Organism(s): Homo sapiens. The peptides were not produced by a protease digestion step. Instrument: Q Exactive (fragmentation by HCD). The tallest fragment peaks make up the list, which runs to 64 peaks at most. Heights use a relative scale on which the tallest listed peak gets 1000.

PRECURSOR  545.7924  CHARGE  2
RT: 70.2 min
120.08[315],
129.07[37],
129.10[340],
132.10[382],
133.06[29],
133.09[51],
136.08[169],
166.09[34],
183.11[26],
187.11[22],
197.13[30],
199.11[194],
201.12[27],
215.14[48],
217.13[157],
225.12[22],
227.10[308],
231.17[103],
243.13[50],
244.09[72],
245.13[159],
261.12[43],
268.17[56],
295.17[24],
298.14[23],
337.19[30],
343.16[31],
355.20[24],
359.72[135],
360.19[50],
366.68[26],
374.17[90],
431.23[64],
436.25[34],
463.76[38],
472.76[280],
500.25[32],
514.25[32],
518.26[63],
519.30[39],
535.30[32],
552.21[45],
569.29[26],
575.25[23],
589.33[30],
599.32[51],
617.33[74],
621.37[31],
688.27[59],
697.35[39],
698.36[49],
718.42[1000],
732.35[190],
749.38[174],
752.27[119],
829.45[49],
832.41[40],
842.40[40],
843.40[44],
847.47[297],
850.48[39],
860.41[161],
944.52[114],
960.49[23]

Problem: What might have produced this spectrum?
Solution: {"YPVASVDQVL": "99%"}

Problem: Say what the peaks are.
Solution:
132.10	y1
231.17	y2
261.12	b2
360.19	b3
431.23	b4
518.26	b5
617.33	b6
732.35	b7
860.41	b8
500.25	b5-18
599.32	b6-18
842.40	b8-18
589.33	a6
832.41	a8
268.17	int. PVA
343.16	int. VDQ
355.20	int. PVAS
569.29	int. PVASVD
136.08	immonium Y
Probably co-isolated: FPEPGRLYL (2+, m/z 546.30): b2 245.13, y2 295.17, b3 374.17, y5 621.37, y6 718.42, y7 847.47, y8 944.52, b8 960.49